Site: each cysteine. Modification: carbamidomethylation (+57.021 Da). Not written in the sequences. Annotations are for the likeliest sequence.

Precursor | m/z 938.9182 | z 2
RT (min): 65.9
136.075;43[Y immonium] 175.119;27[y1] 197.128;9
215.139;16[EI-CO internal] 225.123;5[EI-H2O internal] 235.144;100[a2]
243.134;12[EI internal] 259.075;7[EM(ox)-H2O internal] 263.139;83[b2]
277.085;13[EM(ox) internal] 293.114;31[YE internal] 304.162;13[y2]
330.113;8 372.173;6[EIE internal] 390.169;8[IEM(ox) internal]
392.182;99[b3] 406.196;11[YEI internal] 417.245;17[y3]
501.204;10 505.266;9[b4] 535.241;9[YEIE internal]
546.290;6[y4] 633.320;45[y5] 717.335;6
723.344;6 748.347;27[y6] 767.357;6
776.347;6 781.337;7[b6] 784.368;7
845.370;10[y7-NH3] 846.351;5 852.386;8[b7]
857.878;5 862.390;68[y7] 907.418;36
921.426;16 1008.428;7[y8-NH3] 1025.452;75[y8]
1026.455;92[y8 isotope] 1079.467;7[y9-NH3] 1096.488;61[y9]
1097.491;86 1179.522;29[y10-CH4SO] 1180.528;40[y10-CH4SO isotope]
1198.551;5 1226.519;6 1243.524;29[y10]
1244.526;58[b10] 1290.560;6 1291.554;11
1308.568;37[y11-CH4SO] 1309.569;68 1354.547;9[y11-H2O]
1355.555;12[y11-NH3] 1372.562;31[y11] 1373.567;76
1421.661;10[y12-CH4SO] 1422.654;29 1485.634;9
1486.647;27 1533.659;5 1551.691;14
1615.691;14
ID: VYEIEM(ox)AYNDSELER
P(correct): 99%
Could also be: -
Modified residues: oxidation on M6
Molecular formula: C80H121N19O31S
Calculated mass: 1875.8197 Da
Precursor mass error: +1.2 ppm
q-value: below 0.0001
Protein: Protein chup1 (KIW84_022918, A0A9D4YBM3)
Residues: 118-132
Taxon: Pisum sativum
Stretches of unproven order: V1-Y2

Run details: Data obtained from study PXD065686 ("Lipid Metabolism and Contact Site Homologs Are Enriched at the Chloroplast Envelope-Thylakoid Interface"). Organism: Lathyrus oleraceus. The sample: material: chloroplast membrane fraction; extract: sucrose gradient membrane fraction, in-gel tryptic digest. The protease used was trypsin. The peptides were measured on Orbitrap Eclipse.